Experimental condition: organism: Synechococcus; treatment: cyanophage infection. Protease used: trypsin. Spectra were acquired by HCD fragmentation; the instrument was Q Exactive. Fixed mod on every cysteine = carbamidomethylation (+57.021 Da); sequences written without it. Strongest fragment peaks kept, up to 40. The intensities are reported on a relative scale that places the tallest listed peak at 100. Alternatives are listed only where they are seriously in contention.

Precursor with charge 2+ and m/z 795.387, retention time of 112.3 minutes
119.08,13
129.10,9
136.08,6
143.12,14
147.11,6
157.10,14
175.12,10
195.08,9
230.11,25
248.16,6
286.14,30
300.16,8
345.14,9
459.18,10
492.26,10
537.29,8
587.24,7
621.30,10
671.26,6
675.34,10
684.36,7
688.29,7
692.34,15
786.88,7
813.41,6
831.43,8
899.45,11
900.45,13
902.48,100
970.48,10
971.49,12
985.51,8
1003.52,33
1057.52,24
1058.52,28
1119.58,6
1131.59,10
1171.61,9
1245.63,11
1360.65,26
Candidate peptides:
1. TQDNQTPIAEMSVR	near certain
Mods: none
Calculated monoisotopic mass: 1588.7515 Da
Backbone bonds with an ion: 9 of 13
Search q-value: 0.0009
Measured neutral mass: 1588.759 Da
Termini: one end was not made by the enzyme
Residues whose order the peaks leave open: T1-Q2, P7-I8, M11-V13
Peak annotations: 175.12 = y1, 230.11 = b2, 345.14 = b3, 459.18 = b4, 492.26 = y4, 587.24 = b5, 621.30 = y5, 671.26 = b6-NH3, 688.29 = b6, 692.34 = y6, 902.48 = y8, 985.51 = y9-H2O, 1003.52 = y9, 1131.59 = y10, 1245.63 = y11, 1360.65 = y12